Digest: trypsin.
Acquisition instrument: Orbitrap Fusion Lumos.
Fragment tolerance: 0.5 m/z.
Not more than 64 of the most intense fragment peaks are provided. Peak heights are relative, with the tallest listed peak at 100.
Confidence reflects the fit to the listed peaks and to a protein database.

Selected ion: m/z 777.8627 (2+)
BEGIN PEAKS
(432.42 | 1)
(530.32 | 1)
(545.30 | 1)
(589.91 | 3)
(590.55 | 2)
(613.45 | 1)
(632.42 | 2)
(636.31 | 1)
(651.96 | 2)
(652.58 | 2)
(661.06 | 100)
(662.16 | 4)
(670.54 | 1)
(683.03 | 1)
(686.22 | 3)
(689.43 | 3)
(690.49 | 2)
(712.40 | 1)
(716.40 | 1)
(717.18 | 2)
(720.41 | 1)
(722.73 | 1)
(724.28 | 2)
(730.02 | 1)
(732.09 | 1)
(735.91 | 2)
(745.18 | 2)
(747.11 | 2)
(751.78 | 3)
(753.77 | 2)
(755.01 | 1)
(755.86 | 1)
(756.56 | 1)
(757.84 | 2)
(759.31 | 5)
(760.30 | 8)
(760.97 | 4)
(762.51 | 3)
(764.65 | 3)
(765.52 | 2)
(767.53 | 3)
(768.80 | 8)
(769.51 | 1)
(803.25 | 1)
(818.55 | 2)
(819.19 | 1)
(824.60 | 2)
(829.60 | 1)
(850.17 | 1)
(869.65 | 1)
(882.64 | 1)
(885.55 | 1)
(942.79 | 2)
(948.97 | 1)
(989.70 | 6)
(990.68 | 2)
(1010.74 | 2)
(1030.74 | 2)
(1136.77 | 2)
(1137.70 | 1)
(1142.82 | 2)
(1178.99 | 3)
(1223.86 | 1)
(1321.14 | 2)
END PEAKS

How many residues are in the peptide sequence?
Residue count: 14.

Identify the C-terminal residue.
Arginine, written R.

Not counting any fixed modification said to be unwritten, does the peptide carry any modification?
The answer is no.

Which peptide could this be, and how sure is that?
SFPSFGNEGSLEQR [0.99]

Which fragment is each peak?
632.42 = y5; 661.06 = y12 2+; 689.43 = y6; 818.55 = y7; 989.70 = y9; 990.68 = y9 isotope; 1010.74 = b10